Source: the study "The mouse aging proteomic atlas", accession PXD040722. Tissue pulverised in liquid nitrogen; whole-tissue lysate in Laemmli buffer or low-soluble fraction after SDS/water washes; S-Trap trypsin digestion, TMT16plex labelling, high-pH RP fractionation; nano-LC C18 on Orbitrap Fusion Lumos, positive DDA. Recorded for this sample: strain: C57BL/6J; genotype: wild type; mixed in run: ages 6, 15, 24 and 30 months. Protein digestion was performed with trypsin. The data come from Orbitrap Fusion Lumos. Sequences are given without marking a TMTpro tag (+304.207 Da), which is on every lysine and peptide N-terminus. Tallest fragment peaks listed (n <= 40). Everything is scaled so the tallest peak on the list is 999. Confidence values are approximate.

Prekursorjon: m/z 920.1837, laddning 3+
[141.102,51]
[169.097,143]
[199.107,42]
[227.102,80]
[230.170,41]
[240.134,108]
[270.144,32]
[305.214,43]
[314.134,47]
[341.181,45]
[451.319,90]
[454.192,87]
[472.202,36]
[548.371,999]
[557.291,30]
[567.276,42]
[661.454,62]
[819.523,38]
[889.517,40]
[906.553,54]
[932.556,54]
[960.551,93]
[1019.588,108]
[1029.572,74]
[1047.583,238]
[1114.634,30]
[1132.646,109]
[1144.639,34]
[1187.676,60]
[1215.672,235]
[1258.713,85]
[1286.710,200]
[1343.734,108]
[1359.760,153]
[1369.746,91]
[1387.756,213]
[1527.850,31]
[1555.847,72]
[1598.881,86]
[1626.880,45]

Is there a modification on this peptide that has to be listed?
Negative.

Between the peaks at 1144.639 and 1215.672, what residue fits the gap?
With a residue mass of 71.037, alanine (A) matches the gap of 71.033.

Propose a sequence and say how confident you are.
{"RAASAAGASPAATPAAPESGTIPK": 0.99}

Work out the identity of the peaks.
m/z 451.319: y1
m/z 548.371: y2
m/z 661.454: y3
m/z 819.523: y5
m/z 906.553: y6
m/z 1132.646: y8
m/z 889.517: b7
m/z 960.551: b8
m/z 1047.583: b9
m/z 1144.639: b10
m/z 1215.672: b11
m/z 1286.710: b12
m/z 1387.756: b13
m/z 1555.847: b15
m/z 1626.880: b16
m/z 1114.634: y8-H2O
m/z 1029.572: b9-H2O
m/z 1369.746: b13-H2O
m/z 932.556: a8
m/z 1019.588: a9
m/z 1187.676: a11
m/z 1258.713: a12
m/z 1359.760: a13
m/z 1527.850: a15
m/z 1598.881: a16
m/z 141.102: internal PA-CO
m/z 169.097: internal PA
m/z 199.107: internal TP
m/z 227.102: internal PE
m/z 240.134: internal PAA
m/z 270.144: internal ATP
m/z 314.134: internal PES
m/z 341.181: internal PAAT
m/z 472.202: internal PESGT
m/z 305.214: intact tag

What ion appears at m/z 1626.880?
Peak m/z 1626.880 -> b16: the first 16 residues (RAASAAGASPAATPAA), charge 1+.

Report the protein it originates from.
Alkyldihydroxyacetonephosphate synthase, peroxisomal (Agps, Q8C0I1), residues 49 to 72.